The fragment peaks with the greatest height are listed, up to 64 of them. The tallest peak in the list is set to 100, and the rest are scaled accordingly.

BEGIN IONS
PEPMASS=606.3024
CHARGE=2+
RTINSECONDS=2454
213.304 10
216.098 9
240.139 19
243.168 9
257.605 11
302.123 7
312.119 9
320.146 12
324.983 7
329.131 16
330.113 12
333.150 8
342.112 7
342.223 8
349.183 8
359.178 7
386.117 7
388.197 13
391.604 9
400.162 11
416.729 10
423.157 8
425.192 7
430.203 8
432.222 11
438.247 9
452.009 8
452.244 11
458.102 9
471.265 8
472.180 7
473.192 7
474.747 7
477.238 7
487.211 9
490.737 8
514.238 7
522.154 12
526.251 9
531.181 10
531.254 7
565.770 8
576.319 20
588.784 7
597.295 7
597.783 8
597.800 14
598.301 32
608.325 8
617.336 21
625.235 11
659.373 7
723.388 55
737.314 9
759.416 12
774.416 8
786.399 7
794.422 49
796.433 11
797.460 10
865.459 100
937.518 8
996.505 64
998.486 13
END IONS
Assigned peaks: 576.319 = y(5); 723.388 = y(6); 794.422 = y(7); 865.459 = y(8); 996.505 = y(9); 216.098 = b(2); 243.168 = y(2)-NH3; 329.131 = b(3)-H2O; 330.113 = b(3)-NH3; 400.162 = b(4)-H2O; 472.180 = b(5)-NH3; 597.295 = prec-H2O++; 597.783 = prec-NH3++
Sequences that fit:
- NTMAAFANMLK - 0.99
Mods: none; Chemical formula: C52H86N14O15S2; Calculated monoisotopic mass: 1210.5839 Da; Share of listed intensity explained: 42%; Bond coverage: 5 of 10; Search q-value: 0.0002; Source protein: Oligopeptide ABC transporter, periplasmic oligopeptide-binding protein (BruAb2_0685, Q577U2); Order taken from the database: N1-T2, A7-K11

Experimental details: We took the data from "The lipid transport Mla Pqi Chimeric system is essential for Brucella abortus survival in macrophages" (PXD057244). Origin (species): Brucella abortus. The study characterises Mpc, a lipid transport complex with homology to the Mla and Pqi systems, in Brucella abortus, looking at its roles in envelope stress tolerance, macrophage survival and outer membrane vesicle lipid composition. This proteomics dataset is a Strep-tag pull-down of MpcA from a strain carrying chromosomal MpcA-StrepTag, used to identify its interaction partners. Sample details: material: cell lysate; extract: Strep-tag affinity pull-down of MpcA (MagStrep XT beads). Protein cleavage by trypsin. Recorded on timsTOF Pro.